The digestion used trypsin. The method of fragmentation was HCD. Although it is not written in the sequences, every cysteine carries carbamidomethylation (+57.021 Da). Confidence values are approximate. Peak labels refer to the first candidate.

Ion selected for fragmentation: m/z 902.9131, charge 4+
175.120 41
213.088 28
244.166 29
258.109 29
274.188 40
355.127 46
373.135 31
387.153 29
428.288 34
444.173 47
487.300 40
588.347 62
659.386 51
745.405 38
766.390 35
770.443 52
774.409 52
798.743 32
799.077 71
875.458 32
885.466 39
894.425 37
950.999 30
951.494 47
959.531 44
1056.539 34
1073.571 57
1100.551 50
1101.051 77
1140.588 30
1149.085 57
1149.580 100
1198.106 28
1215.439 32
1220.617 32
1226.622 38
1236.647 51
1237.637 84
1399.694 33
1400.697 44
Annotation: 175.120 is y1, 274.188 is y2, 487.300 is y5, 588.347 is y6, 659.386 is y7, 774.409 is y8, 875.458 is y9, 950.999 is y19++, 1100.551 is y22++, 1149.085 is y23++, 766.390 is y23+++, 798.743 is y24+++, 373.135 is b3, 444.173 is b4, 1215.439 is b11, 355.127 is b3-H2O, 213.088 is internal PD, 799.077 is y24+++ iso1, 951.494 is y19++ iso1, 1101.051 is y22++ iso1, 1149.580 is y23++ iso1
Candidate: EDQAPDEDEEGPPPAMPARPTATTETTDATAAAVR
Est. probability: 90%
Molecular formula: C148H234N42O61S; Theoretical neutral mass: 3607.6220 Da; Error: +0.4 ppm; Intensity explained: 57%; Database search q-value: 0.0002